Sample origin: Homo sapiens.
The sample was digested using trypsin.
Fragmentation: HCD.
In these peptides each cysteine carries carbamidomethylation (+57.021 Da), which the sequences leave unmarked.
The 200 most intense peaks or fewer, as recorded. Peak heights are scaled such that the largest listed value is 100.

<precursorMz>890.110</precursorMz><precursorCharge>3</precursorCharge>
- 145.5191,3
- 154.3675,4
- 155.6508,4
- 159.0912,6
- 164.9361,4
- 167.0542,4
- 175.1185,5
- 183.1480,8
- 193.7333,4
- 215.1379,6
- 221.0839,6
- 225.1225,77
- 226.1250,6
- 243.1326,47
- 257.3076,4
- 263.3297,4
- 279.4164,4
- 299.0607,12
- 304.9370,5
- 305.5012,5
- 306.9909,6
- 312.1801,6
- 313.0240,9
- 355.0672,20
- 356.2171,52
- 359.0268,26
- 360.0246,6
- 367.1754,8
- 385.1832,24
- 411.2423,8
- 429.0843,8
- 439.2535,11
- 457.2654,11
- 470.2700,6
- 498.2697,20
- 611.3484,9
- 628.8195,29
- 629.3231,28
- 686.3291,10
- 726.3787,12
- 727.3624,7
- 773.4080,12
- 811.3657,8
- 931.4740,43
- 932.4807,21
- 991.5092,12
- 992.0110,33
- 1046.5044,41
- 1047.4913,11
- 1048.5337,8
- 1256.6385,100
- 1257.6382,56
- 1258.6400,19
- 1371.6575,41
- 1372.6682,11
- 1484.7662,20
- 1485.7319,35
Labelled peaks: 1256.6385 y11, 1257.6382 y11 M+1, 931.4740 y8, 1371.6575 y12, 1046.5044 y9, 628.8195 y11++, 629.3231 y11++ M+1, 932.4807 y8 M+1, 1484.7662 y13, 498.2697 int. PTWI, 1258.6400 y11 M+2, 991.5092 y17++, 773.4080 y6, 726.3787 int. PTWIID, 1372.6682 y12 M+1, 439.2535 int. IIDP, 686.3291 y12++, 1048.5337 y18++, 411.2423 y3, 312.1801 y2, 159.0912 immonium W, 175.1185 y1
First choice: (+43.01)-SILTDNPTWIIDPIDGTTNFVHR - fairly confident
PTMs: carbamylation on the N-terminus; Formula: C119H182N32O38; Protein's organism: Homo sapiens; Measured neutral mass: 2667.308 Da